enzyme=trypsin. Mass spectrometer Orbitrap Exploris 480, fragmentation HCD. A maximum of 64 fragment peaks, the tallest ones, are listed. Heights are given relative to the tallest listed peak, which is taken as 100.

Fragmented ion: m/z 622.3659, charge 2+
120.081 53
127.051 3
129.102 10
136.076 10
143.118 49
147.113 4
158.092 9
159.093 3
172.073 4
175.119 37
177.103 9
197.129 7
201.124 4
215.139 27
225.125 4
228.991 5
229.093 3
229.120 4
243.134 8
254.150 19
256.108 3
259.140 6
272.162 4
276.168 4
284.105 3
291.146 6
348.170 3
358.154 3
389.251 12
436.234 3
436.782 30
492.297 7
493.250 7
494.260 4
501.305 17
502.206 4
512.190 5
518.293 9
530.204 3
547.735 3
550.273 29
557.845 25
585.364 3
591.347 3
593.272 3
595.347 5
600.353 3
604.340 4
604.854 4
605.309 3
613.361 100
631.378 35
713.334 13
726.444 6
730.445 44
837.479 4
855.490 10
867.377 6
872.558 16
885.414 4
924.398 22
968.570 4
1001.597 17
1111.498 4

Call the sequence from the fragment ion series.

Charge 2+ and m/z 622.3659 put the neutral mass of the precursor at 1242.717 Da.

y series read C-terminus first; origin at water plus a proton (19.018):
y1 175.119: +156.101 = R
y2 276.168: +101.049 = T
y3 389.251: +113.083 = L/I
y4 518.293: +129.042 = E
y5 631.378: +113.085 = L/I
y6 730.445: +99.067 = V
y7 872.558: +142.113 = K(+14.02)
y8 1001.597: +129.039 = E
What is left from the last y ion to MH+: 242.13 = maybe E + L/I, or K + N; order not shown

b-ion ladder, read starting at the N-terminus, from a single proton (1.007):
b2 243.134: +242.127 = maybe E + L/I, or K + N; order not shown
b? 613.361: +370.227 = a gap, left open
b? 726.444: +113.083 = L/I
b? 855.490: +129.046 = E
b? 968.570: +113.080 = L/I
Step from the final b ion to the whole peptide (MH+ - H2O): 257.14 = maybe E + K, or R + T; order not shown

Sequence with mass gaps: {242.127}EK(me)VLELTR. L = Leu or Ile.

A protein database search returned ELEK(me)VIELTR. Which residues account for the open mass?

242.127: EL, 242.127 by calculation
Calculated mass 1242.718 Da; observed 1242.717 Da.

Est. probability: 90%
Assignments: 613.361 -> b5; 730.445 -> y6; 175.119 -> y1; 631.378 -> y5; 436.782 -> y7(2+); 215.139 -> a2; 557.845 -> y9(2+); 254.150 -> internal EK(me)-H2O; 501.305 -> y8(2+); 1001.597 -> y8; 872.558 -> y7; 389.251 -> y3; 855.490 -> b7; 518.293 -> y4; 158.092 -> y1-NH3; 243.134 -> b2; 492.297 -> y8-H2O(2+); 726.444 -> b6; 259.140 -> y2-NH3; 595.347 -> b5-H2O; 272.162 -> internal EK(me); 968.570 -> b8; 225.125 -> b2-H2O; 837.479 -> b7-H2O; 276.168 -> y2; 159.093 -> y1-NH3 isotope; 585.364 -> a5